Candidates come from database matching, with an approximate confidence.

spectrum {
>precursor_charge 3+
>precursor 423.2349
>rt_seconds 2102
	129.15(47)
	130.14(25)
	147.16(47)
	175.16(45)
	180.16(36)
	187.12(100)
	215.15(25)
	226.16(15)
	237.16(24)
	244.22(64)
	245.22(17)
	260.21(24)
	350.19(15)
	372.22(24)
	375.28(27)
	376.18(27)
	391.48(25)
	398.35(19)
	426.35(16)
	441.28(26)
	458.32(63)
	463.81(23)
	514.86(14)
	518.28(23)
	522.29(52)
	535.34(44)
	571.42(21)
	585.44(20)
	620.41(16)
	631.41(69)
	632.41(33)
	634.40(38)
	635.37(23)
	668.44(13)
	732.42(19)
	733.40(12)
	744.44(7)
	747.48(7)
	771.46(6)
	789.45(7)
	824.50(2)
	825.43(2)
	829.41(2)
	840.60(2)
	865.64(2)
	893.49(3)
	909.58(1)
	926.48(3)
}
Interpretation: KDDPVLVAGEPK (45%); or NFKVMIYQPK (30%)
Another sequence also explains some of the peaks.
Peak annotations for the first candidate:
* 187.12 = y3^2
* 244.22 = y2
* 147.16 = y1
* 129.15 = y1-H2O
* 180.16 = b3^2
* 375.28 = b7-H2O^2
* 226.16 = b2-H2O or y2-H2O
* 668.44 = b6
* 909.58 = y9

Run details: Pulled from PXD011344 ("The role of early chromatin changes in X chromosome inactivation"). The sample was taken from Mus musculus. The sample: strain: TX1072 female embryonic stem cell line or derived clone; material: embryonic stem cell nuclear extract; extract: anti-FLAG immunoprecipitation, on-bead digest. The protease here was trypsin. Acquisition details: instrument Orbitrap Fusion, fragmentation HCD. Expect fragment mass errors of up to 0.5 m/z.